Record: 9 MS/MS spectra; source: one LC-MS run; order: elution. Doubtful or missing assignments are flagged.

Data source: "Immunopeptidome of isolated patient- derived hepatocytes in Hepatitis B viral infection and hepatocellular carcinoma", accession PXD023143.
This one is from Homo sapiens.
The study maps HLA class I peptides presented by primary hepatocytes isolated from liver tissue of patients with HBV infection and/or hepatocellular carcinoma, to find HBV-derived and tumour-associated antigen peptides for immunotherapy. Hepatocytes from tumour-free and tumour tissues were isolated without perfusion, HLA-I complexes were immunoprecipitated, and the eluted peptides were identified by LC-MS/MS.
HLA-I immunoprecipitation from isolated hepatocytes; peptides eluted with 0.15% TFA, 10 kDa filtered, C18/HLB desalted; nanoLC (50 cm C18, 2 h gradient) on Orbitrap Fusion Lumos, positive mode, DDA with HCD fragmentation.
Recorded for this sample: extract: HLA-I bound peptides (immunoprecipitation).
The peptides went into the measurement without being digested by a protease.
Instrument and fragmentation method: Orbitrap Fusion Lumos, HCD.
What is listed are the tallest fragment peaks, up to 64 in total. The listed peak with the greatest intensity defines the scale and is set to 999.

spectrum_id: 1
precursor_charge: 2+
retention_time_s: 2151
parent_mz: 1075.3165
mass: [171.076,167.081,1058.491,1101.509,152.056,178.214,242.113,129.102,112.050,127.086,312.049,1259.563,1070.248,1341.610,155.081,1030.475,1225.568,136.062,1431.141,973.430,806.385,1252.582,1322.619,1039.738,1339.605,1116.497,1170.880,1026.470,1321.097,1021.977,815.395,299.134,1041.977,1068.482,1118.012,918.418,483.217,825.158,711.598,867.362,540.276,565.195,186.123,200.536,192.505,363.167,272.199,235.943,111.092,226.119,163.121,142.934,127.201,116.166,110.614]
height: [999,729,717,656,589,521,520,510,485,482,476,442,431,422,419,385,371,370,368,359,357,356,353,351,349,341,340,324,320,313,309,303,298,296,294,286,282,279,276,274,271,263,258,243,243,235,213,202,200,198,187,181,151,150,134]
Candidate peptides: not identified

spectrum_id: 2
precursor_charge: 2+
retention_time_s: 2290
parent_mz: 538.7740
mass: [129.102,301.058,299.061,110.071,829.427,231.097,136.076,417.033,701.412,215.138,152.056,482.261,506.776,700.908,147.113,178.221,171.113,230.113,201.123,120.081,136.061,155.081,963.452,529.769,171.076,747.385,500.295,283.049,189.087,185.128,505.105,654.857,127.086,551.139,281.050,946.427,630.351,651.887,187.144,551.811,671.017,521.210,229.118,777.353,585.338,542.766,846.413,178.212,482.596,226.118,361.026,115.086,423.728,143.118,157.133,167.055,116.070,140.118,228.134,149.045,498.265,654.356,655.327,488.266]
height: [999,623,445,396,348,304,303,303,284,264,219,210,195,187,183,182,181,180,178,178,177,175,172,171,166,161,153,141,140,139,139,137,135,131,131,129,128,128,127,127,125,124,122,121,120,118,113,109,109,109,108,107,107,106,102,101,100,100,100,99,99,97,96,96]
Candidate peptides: no peptide assigned

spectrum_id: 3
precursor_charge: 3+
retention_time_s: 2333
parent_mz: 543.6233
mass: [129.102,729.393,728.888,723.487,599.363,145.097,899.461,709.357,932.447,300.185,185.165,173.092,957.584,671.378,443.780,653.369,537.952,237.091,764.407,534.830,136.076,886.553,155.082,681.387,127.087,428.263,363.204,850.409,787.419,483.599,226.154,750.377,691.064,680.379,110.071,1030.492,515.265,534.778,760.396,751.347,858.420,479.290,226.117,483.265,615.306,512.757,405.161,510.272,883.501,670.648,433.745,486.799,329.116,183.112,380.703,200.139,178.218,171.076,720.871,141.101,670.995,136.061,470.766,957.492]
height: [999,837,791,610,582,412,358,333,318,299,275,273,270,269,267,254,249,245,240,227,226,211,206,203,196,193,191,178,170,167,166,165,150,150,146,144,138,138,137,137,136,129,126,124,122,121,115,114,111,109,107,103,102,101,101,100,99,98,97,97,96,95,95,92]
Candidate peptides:
* TADGERLVGMPAKRQ (prob. 0.90)
Ion assignments: 599.363 -> y5; 300.185 -> y5++; 787.419 -> y7; 671.378 -> y12++; 728.888 -> y13++; 764.407 -> y14++; 173.092 -> b2; 899.461 -> b9; 1030.492 -> b10; 155.082 -> b2-H2O; 145.097 -> a2; 537.952 -> precursor-NH3+++; 729.393 -> y13++ isotope

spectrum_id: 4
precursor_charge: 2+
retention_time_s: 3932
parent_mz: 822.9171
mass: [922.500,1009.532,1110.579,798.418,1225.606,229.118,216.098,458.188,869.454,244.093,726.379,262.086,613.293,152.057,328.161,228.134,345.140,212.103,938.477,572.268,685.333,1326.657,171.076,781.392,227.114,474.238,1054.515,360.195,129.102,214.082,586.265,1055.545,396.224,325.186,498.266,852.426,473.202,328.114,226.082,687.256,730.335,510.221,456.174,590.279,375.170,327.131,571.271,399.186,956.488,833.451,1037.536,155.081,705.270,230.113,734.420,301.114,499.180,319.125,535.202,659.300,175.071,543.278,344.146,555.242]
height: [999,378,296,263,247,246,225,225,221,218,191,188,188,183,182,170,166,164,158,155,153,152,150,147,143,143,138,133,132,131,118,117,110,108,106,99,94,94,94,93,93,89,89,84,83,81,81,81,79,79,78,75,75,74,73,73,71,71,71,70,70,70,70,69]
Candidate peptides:
* VLM[Oxidation]NPNIASVQTNEV (prob. 0.99)
Ion assignments: 590.279 -> y5; 360.195 -> b3; 474.238 -> b4; 685.333 -> b6; 798.418 -> b7; 869.454 -> b8; 956.488 -> b9; 1055.545 -> b10; 229.118 -> y2-H2O; 344.146 -> y3-NH3; 572.268 -> y5-H2O; 734.420 -> b7-CH4SO; 781.392 -> b7-NH3; 852.426 -> b8-NH3; 938.477 -> b9-H2O; 1037.536 -> b10-H2O; 325.186 -> int(PNI); 327.131 -> int(TNE-H2O); 345.140 -> int(TNE); 375.170 -> int(LM[Oxidation]N); 396.224 -> int(PNIA); 473.202 -> int(QTNE)
Looks chimeric with: SSGSTDTSPVIDAVTHA [z=2] - 175.071 -> b2; 227.114 -> y2; 319.125 -> b4; 328.161 -> y3; 498.266 -> y5; 535.202 -> b6; 613.293 -> y6; 726.379 -> y7; 922.500 -> y9; 1009.532 -> y10; 1110.579 -> y11; 1225.606 -> y12; 1326.657 -> y13

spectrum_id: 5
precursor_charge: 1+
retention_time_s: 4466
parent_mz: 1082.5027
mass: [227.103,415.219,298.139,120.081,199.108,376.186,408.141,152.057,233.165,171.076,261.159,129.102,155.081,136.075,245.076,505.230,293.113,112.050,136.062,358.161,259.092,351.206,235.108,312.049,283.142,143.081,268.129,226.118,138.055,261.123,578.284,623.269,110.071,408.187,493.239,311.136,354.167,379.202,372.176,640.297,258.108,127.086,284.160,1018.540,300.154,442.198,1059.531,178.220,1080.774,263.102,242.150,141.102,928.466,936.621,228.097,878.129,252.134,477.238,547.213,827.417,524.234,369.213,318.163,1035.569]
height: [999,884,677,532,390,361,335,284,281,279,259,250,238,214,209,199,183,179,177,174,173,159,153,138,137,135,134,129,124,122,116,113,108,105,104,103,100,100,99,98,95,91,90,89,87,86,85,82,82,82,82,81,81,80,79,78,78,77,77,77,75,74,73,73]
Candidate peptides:
* FLDEYPEAV (prob. 0.95)
Ion assignments: 318.163 -> y3; 415.219 -> y4; 578.284 -> y5; 261.159 -> b2; 376.186 -> b3; 505.230 -> b4; 300.154 -> y3-H2O; 233.165 -> a2; 477.238 -> a4; 298.139 -> int(PEA); 358.161 -> int(LDE); 408.141 -> int(DEY); 120.081 -> Imm-F; 136.075 -> Imm-Y

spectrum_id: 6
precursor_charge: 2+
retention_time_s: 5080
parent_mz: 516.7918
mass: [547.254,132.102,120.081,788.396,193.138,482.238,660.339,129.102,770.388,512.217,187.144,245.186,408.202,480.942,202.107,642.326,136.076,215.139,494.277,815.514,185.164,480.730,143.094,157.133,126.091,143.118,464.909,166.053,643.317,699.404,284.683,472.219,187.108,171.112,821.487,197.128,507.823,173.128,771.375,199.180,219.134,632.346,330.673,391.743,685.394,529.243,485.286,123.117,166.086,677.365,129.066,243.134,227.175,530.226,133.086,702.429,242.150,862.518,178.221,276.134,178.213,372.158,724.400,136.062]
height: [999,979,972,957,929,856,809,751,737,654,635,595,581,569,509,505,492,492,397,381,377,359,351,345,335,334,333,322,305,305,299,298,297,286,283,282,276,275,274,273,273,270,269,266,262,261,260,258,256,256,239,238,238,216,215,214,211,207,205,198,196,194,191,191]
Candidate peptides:
* QLM[Oxidation]TGLQIL (prob. 0.98)
Ion assignments: 132.102 -> y1; 245.186 -> y2; 242.150 -> b2; 547.254 -> b5; 660.339 -> b6; 788.396 -> b7; 227.175 -> y2-H2O; 372.158 -> b3-NH3; 472.219 -> b4-H2O; 529.243 -> b5-H2O; 530.226 -> b5-NH3; 642.326 -> b6-H2O; 643.317 -> b6-NH3; 724.400 -> b7-CH4SO; 770.388 -> b7-H2O; 771.375 -> b7-NH3; 632.346 -> a6

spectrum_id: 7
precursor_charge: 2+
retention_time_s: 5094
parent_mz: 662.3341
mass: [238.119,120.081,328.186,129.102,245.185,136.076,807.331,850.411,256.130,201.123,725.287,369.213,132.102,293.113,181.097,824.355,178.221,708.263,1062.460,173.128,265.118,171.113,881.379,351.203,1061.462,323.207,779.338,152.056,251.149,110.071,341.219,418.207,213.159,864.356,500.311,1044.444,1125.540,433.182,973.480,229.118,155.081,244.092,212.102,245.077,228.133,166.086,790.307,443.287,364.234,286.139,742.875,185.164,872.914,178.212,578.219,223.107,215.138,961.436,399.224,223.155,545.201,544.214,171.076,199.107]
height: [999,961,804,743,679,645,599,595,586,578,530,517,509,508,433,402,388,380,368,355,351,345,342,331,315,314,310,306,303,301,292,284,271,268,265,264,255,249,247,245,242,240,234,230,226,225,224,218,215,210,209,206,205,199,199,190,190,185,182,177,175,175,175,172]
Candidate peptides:
* YENGNFVGPTII (prob. 0.98)
Ion assignments: 132.102 -> y1; 245.185 -> y2; 443.287 -> y4; 500.311 -> y5; 293.113 -> b2; 578.219 -> b5; 725.287 -> b6; 824.355 -> b7; 881.379 -> b8; 708.263 -> b6-NH3; 807.331 -> b7-NH3; 864.356 -> b8-NH3; 1061.462 -> b10-H2O; 1062.460 -> b10-NH3; 265.118 -> a2; 238.119 -> int(GPT-H2O); 256.130 -> int(GPT); 369.213 -> int(GPTI); 418.207 -> int(GNFV); 433.182 -> int(NGNF); 120.081 -> Imm-F; 136.076 -> Imm-Y

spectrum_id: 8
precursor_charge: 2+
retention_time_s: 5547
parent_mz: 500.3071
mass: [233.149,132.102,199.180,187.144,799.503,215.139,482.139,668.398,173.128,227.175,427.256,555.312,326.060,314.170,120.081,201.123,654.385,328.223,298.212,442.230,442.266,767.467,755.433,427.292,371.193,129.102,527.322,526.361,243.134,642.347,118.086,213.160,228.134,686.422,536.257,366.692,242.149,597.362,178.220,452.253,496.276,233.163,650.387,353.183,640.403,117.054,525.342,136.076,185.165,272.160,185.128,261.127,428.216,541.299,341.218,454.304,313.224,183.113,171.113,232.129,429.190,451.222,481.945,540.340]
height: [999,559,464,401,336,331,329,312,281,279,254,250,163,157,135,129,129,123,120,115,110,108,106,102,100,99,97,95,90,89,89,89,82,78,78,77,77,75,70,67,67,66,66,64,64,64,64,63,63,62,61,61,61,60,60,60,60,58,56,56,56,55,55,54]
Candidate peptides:
* LLAEIGAVTL (prob. 0.99)
Ion assignments: 132.102 -> y1; 233.149 -> y2; 227.175 -> b2; 298.212 -> b3; 427.256 -> b4; 540.340 -> b5; 597.362 -> b6; 668.398 -> b7; 767.467 -> b8; 215.139 -> y2-H2O; 442.266 -> y5-H2O; 755.433 -> y8-H2O; 650.387 -> b7-H2O; 199.180 -> a2; 640.403 -> a7; 171.113 -> int(IG); 173.128 -> int(VT-CO); 183.113 -> int(VT-H2O); 185.128 -> int(LA); 201.123 -> int(VT); 228.134 -> int(GAV); 242.149 -> int(IGA); 243.134 -> int(EI); 272.160 -> int(AVT); 314.170 -> int(LAE); 341.218 -> int(IGAV); 371.193 -> int(AEIG)

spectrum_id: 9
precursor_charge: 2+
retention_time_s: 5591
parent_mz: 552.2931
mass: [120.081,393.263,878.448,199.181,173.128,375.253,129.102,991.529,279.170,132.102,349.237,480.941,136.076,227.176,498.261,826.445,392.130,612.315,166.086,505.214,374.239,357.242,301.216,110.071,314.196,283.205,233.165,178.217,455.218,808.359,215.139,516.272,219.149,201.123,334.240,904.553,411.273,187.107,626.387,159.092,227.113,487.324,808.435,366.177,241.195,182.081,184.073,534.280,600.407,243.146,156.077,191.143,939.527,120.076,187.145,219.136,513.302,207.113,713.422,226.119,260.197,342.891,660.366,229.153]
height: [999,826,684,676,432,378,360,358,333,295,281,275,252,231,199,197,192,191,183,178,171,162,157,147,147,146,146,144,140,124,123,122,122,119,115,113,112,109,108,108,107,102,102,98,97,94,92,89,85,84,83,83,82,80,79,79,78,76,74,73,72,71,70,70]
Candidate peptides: unassigned